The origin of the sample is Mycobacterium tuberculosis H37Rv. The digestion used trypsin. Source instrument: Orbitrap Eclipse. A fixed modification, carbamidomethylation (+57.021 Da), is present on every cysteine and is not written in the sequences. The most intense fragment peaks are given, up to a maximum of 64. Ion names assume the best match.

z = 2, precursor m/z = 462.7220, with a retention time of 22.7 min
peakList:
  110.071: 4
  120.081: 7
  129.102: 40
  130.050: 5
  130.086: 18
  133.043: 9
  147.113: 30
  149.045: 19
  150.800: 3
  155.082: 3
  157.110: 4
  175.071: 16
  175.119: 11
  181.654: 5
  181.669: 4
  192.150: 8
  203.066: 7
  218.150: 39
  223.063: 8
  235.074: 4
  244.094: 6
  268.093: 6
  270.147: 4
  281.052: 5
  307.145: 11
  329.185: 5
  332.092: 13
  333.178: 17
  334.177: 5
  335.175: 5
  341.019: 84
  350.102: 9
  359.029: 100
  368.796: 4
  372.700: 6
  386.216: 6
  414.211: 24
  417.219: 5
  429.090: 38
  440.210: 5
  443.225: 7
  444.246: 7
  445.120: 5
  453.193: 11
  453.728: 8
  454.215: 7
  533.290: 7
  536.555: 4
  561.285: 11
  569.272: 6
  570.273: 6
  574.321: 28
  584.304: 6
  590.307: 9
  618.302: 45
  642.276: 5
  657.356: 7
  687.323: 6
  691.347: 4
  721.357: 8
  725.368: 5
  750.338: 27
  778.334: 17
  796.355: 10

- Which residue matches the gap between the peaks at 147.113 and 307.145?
  Gap: 160.032 | Match: cysteine (C) with carbamidomethylation | Residue mass: 160.031

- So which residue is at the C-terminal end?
  That is lysine (K).

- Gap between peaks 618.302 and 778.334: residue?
  Observed difference: 160.032. Matching residue: cysteine (C) with carbamidomethylation. Residue mass: 160.031.

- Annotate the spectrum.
  y1 +K = 147.113, y2 +C = 307.145, b4 = 414.211, b5 +F = 561.285, b6 +G = 618.302, b7 +C = 778.334, y1-H2O = 129.102, y1-NH3 = 130.086, a4 = 386.216, a6 = 590.307, a7 = 750.338, p-NH3++ = 454.215, imm(F) = 120.081, imm(C(cam)) = 133.043

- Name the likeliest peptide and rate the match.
  1) RGAEFGCK - very strong, 98%

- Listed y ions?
  y1 and y2.